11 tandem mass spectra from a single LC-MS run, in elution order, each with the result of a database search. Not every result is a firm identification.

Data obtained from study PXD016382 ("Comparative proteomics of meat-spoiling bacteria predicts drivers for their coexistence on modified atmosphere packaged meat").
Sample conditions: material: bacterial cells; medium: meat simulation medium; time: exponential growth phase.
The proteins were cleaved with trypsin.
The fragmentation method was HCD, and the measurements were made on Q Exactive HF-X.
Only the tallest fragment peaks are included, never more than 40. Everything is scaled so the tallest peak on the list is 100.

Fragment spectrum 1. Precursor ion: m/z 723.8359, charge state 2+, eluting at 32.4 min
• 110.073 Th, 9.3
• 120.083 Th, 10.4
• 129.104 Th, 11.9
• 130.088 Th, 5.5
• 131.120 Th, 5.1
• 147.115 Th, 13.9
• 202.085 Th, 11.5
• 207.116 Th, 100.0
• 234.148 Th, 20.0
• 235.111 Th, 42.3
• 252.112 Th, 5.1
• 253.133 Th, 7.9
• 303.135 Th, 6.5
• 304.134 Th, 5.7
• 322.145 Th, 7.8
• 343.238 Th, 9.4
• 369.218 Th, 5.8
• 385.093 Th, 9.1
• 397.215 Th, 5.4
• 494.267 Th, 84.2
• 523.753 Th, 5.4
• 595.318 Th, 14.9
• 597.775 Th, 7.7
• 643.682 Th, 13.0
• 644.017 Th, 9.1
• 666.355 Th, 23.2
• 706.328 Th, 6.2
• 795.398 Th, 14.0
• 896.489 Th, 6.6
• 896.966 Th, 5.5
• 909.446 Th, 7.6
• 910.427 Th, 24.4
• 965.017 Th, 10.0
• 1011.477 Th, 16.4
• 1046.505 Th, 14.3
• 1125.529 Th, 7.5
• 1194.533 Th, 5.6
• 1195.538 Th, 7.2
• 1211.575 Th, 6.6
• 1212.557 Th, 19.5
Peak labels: {"147.12": "y1 +K", "234.15": "y2 +S", "397.22": "y3 +Y", "494.27": "y4 +P", "595.32": "y5 +T", "666.36": "y6 +A", "795.40": "y7 +E", "910.43": "y8 +N[+0.9840]", "1011.48": "y9 +T", "1125.53": "y10 +N", "1212.56": "y11 +S", "235.11": "b2 +SF", "322.15": "b3 +S", "129.10": "y1-H2O", "130.09": "y1-NH3", "1194.53": "y11-H2O", "1195.54": "y11-NH3", "597.78": "y11-H2O(2+)", "304.13": "b3-H2O", "207.12": "a2", "202.09": "int SN", "303.14": "int SNT", "120.08": "immonium F"}
Ranking:
- SFSNTN[+0.9840]EATPYSK | 98%

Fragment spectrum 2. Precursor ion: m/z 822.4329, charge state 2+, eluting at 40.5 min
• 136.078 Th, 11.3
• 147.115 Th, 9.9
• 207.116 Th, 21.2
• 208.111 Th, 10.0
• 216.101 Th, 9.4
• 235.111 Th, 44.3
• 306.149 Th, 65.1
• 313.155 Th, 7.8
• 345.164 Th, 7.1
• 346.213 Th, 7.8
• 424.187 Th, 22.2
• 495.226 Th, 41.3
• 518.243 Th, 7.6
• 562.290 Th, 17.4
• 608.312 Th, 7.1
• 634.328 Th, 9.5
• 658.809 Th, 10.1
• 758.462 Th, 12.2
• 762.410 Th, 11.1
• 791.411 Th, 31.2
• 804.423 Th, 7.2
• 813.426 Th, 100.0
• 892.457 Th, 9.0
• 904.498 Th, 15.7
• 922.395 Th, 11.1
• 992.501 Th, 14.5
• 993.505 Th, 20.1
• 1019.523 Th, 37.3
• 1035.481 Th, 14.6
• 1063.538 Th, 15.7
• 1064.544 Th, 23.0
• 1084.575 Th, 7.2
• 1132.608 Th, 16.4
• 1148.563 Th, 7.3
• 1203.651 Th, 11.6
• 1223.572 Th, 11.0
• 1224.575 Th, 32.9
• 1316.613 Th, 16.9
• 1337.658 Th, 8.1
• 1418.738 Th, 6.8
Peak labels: {"147.12": "y1 +K", "634.33": "y5"}
Ranking:
- SETQLHALQPNFEK with an M+2 precursor | 20%
- DVPDIEAAAKMIQDK | 15%

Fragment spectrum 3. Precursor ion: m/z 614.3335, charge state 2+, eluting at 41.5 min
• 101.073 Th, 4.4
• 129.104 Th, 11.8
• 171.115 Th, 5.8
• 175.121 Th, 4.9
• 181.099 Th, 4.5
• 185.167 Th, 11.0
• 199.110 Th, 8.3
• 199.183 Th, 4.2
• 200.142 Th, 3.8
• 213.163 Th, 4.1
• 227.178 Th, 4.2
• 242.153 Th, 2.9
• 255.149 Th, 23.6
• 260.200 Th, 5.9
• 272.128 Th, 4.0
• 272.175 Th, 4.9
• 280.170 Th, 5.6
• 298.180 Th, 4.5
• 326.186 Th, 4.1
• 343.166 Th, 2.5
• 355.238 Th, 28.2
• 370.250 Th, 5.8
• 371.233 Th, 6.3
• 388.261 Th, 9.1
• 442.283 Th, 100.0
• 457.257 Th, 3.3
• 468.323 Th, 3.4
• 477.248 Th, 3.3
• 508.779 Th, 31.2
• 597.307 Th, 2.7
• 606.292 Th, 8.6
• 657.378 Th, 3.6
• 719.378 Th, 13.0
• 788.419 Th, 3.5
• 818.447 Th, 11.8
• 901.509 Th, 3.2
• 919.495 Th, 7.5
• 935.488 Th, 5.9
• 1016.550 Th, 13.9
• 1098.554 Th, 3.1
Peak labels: {"175.12": "y1 +R", "457.26": "y4 +PAN", "657.38": "y6 +SL", "788.42": "y7 +M", "935.49": "y8 +F", "1098.55": "y9 +Y"}
Ranking:
- KYFMSLPANR with an M+1 precursor | 90%

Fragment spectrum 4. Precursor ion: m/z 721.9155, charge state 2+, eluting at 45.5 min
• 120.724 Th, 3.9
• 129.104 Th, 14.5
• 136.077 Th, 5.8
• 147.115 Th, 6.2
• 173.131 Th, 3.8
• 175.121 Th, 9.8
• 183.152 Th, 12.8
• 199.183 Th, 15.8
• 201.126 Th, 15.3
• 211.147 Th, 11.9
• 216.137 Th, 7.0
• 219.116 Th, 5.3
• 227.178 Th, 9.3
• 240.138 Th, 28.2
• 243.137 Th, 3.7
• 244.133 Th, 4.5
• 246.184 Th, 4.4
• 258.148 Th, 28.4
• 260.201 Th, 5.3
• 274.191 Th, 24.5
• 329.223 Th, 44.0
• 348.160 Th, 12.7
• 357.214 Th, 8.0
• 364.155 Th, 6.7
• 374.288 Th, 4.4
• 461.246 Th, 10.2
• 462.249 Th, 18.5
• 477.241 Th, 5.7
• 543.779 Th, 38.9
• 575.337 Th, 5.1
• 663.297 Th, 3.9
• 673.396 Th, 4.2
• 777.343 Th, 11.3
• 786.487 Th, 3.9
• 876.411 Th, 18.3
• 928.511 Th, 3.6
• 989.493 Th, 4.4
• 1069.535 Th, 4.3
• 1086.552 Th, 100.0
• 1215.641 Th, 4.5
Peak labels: {"147.12": "y1 +K", "260.20": "y2 +I", "673.40": "y6", "786.49": "y7 +L", "1215.64": "y11", "227.18": "b2 +LL", "129.10": "y1-H2O", "199.18": "a2"}
Ranking:
- LLENGELTTNPIK with an M+1 precursor | 75%

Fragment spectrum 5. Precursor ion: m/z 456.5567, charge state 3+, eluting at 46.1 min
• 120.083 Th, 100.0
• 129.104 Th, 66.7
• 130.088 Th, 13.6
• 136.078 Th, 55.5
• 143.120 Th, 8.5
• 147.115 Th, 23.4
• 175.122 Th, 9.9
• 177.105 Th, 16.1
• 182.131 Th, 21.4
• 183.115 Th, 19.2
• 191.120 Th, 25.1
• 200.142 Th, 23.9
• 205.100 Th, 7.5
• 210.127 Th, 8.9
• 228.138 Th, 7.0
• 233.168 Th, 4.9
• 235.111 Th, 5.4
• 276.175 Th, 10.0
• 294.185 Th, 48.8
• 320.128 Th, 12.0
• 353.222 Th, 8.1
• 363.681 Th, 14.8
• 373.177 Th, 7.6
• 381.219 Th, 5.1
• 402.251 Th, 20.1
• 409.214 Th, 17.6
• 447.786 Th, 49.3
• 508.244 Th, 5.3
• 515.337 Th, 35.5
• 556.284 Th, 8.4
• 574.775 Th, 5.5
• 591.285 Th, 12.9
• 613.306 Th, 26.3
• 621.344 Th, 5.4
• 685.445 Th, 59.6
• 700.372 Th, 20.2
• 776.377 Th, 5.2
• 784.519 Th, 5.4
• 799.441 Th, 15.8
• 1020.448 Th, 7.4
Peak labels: {"147.12": "y1 +K", "294.19": "y2 +F", "409.21": "y3 +D", "556.28": "y4 +F", "613.31": "y5 +G", "776.38": "y6 +Y", "1020.45": "y8 +ED", "574.78": "y9(2+) +K", "591.29": "b5", "129.10": "y1-H2O", "130.09": "y1-NH3", "276.18": "y2-H2O", "191.12": "a2", "177.11": "int GF-CO", "205.10": "int GF", "320.13": "int GFD", "373.18": "int KED", "120.08": "immonium F", "136.08": "immonium Y"}
Ranking:
- AFKEDYGFDFK with an M+1 precursor | 99%

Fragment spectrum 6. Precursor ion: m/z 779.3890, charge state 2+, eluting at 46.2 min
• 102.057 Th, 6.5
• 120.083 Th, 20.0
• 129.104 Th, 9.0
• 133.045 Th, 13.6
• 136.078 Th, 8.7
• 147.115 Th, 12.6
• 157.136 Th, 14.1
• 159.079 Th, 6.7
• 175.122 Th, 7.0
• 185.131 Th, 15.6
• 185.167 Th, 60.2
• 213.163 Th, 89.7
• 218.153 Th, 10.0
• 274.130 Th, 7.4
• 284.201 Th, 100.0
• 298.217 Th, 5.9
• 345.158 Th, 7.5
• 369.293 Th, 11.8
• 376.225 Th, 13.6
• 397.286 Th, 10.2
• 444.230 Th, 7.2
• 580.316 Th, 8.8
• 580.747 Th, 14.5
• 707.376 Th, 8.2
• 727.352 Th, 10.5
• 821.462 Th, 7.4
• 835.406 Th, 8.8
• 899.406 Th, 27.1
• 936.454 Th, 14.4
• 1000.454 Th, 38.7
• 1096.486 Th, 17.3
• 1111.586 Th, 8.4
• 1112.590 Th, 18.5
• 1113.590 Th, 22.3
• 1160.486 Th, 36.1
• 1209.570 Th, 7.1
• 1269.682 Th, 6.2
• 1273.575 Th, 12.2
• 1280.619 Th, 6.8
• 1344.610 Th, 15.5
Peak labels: {"147.12": "y1 +K", "218.15": "y2 +A", "376.23": "y4 +SA", "580.32": "y6 +GF", "727.35": "y7 +M[+15.9949]", "899.41": "y9 +GD", "1000.45": "y10 +T", "1160.49": "y11 +C[+57.0215]", "580.75": "y11(2+)", "1273.58": "y12 +L", "1344.61": "y13 +A", "213.16": "b2 +VL", "284.20": "b3 +A", "397.29": "b4 +L", "129.10": "y1-H2O", "835.41": "y9-CH4SO", "936.45": "y10-CH4SO", "1096.49": "y11-CH4SO", "1209.57": "y12-CH4SO", "1280.62": "y13-CH4SO", "185.17": "a2", "369.29": "a4", "157.14": "int LA-CO", "159.08": "int TG", "185.13": "int LA", "298.22": "int LAL", "120.08": "immonium F", "133.05": "immonium C(cam)"}
Ranking:
- VLALC[+57.0215]TGDM[+15.9949]GFSAAK with an M+1 precursor | 99%

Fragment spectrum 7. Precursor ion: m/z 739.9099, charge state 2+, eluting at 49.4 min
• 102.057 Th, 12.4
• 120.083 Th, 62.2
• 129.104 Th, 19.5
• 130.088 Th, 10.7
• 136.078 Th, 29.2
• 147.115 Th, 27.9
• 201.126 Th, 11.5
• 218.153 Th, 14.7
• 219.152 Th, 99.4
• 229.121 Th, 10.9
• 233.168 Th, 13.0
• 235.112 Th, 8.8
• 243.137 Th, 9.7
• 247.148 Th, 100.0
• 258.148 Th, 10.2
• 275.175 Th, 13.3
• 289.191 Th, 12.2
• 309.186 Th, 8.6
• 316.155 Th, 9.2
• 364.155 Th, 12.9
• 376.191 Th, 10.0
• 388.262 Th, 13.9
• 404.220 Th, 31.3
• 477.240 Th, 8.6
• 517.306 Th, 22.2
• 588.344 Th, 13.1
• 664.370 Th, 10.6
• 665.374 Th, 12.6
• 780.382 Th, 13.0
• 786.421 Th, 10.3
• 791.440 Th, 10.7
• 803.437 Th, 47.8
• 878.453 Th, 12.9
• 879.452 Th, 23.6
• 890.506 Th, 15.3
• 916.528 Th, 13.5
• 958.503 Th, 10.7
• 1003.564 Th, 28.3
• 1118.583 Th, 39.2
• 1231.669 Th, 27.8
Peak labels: {"147.12": "y1 +K", "275.18": "y2 +Q", "388.26": "y3 +I", "517.31": "y4 +E", "588.34": "y5 +A", "803.44": "y7 +SQ", "916.53": "y8 +L", "1003.56": "y9 +S", "1118.58": "y10 +D", "1231.67": "y11 +I", "247.15": "b2 +VF", "129.10": "y1-H2O", "130.09": "y1-NH3", "258.15": "y2-NH3", "219.15": "a2", "201.13": "int SL", "229.12": "int ID", "243.14": "int EI", "316.16": "int IDS", "376.19": "int FID", "102.06": "immonium E", "120.08": "immonium F"}
Ranking:
- VFIDSLSQAEIQK with an M+1 precursor | 99%

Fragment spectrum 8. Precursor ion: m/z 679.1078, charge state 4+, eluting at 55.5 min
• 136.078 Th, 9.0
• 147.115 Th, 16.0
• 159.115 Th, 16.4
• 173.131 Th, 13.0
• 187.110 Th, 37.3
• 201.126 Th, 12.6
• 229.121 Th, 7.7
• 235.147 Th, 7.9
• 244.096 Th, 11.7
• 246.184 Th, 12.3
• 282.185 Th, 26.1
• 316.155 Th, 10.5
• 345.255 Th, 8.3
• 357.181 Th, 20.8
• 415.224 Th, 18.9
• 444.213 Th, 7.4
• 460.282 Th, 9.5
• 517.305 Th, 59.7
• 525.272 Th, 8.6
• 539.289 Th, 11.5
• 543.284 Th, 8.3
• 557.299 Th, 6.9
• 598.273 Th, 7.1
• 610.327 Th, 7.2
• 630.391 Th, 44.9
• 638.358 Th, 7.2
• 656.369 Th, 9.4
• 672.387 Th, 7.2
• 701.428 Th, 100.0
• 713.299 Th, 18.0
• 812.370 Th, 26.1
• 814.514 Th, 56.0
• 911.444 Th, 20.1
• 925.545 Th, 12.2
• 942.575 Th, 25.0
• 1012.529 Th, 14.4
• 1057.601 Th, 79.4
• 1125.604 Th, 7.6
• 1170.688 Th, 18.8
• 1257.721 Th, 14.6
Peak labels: no assignments
Ranking: none found

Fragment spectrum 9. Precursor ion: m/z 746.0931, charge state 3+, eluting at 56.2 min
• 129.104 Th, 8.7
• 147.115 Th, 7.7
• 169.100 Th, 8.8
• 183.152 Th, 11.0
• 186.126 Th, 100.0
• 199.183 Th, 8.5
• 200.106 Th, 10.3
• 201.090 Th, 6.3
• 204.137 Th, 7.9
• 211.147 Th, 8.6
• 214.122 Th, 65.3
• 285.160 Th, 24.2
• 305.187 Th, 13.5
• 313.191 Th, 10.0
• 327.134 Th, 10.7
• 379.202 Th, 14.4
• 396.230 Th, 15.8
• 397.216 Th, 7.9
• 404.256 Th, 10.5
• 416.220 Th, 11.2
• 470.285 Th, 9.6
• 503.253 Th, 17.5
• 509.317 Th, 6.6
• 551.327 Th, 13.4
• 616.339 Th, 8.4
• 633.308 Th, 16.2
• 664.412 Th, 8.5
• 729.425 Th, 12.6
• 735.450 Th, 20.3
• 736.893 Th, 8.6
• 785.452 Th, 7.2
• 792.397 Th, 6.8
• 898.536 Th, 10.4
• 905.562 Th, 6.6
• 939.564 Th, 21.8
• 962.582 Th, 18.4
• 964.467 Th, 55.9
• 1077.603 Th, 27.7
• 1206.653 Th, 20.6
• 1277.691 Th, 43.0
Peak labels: {"147.12": "y1 +K", "204.14": "y2 +G", "416.22": "y4 +PD", "503.25": "y5 +S", "616.34": "y6 +I", "729.43": "y7 +L", "939.56": "y9 +PI", "470.29": "y9(2+)", "785.45": "b7", "898.54": "b8 +L", "129.10": "y1-H2O", "186.13": "y2-H2O", "211.15": "b2-NH3", "1206.65": "b11-H2O", "1277.69": "b12-H2O", "327.13": "int PDN", "396.23": "int NAPI"}
Ranking:
- KVETIVDLPDNAPILISPDGK with an M+2 precursor | 90%

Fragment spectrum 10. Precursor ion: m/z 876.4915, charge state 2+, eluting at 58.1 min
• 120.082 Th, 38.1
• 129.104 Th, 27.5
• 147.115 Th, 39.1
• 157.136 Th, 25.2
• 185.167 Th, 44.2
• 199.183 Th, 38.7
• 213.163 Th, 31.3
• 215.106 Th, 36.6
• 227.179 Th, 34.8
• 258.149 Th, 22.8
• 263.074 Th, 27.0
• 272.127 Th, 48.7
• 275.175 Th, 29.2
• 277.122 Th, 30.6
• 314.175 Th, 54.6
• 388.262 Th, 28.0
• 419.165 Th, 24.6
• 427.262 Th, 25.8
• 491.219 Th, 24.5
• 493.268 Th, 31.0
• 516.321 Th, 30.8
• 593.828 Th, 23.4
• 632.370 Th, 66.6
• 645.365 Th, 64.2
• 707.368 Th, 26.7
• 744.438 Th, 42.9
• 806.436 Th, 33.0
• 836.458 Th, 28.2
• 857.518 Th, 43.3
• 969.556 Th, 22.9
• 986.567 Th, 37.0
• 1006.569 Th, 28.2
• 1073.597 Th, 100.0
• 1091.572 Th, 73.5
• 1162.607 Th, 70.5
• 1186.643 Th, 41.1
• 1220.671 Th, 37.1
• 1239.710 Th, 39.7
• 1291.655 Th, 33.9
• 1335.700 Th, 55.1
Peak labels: {"147.12": "y1 +K", "275.18": "y2 +Q", "388.26": "y3 +I", "516.32": "y4 +Q", "227.18": "b2 +II", "129.10": "y1-H2O", "258.15": "y2-NH3", "199.18": "a2"}
Ranking:
- IIPSSM[+15.9949]LTIYTQIQK | 15%
- LVGQDPIVEQILANN[+0.9840]K | 10%

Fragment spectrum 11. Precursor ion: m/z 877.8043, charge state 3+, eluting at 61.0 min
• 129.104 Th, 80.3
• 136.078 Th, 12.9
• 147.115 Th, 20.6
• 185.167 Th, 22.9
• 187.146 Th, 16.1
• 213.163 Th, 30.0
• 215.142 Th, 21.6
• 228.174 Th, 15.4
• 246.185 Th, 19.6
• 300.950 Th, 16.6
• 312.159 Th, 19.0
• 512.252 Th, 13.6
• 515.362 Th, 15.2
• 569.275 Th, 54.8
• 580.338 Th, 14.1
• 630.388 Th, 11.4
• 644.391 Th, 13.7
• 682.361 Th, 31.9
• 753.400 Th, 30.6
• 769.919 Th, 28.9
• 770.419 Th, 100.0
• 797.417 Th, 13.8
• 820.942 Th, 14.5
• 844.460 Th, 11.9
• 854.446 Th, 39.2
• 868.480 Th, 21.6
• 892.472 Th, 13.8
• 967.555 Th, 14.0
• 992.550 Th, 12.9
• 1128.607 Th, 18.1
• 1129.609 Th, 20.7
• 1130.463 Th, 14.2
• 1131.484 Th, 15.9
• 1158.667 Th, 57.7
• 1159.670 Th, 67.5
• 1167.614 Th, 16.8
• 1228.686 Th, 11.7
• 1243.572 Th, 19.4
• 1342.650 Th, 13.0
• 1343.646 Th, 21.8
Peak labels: {"512.25": "y4", "569.28": "y5 +G", "682.36": "y6 +L", "753.40": "y7 +A", "854.45": "y8 +T", "1167.61": "y11 +EAL", "213.16": "b2 +LV", "797.42": "b15(2+)", "185.17": "a2", "136.08": "immonium Y"}
Ranking:
- LVLTTNN[+0.9840]GHIAETVEALTALGYSSR | 75%
- LVLTTN[+0.9840]NGHIAETVEALTALGYSSR | 10%